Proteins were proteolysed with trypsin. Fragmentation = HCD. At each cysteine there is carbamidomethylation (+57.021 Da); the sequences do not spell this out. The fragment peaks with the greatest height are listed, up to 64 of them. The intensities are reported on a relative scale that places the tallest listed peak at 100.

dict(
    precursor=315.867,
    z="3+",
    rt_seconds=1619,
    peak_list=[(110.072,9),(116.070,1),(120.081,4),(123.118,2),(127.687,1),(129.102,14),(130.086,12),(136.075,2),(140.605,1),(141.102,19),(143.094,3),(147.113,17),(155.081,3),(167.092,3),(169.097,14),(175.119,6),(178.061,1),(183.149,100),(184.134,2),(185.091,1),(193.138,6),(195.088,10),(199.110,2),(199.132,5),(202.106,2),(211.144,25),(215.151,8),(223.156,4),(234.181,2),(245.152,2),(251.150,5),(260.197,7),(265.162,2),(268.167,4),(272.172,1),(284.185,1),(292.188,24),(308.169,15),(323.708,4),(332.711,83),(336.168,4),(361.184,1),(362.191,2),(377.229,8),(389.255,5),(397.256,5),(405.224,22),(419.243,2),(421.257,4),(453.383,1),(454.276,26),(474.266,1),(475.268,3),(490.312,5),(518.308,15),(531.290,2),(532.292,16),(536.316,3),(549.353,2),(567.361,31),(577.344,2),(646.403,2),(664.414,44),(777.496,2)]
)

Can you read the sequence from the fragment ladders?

Precursor: m/z 315.867; charge: 3+; neutral mass: 944.579 Da.

Stepping through the y ions from the C-terminus, beginning from water plus a proton (19.018):
y1 147.113: +128.095 = K
y2 260.197: +113.084 = L/I
y3 397.256: +137.059 = H
y4 454.276: +57.020 = G
y5 567.361: +113.085 = L/I
y6 664.414: +97.053 = P
y7 777.496: +113.082 = L/I
What is left from the last y ion to MH+: 168.09 = maybe A + P; order not shown

Reading, N- to C-terminus: [168.09]LPLGHLK (unresolved stretches are given as masses). Mass does not tell L from I, so L stands for either.

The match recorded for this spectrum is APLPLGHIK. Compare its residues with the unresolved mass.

- AP: calculated 168.090, observed 168.09
The peptide's calculated mass is 944.581 Da.

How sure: 99%
Annotation: 147.113: y1; 260.197: y2; 397.256: y3; 199.132: y3++; 454.276: y4; 567.361: y5; 284.185: y5++; 664.414: y6; 332.711: y6++; 777.496: y7; 389.255: y7++; 292.188: y8+++; 169.097: b2; 129.102: y1-H2O; 130.086: y1-NH3; 141.102: a2; 167.092: GH-CO internal; 183.149: PL-CO internal; 195.088: GH internal; 211.144: PL internal; 223.156: HI-CO internal; 251.150: HI internal; 268.167: PLG internal; 308.169: LGH internal; 405.224: PLGH internal; 421.257: LGHI internal; 518.308: PLGHI internal; 110.072: immonium H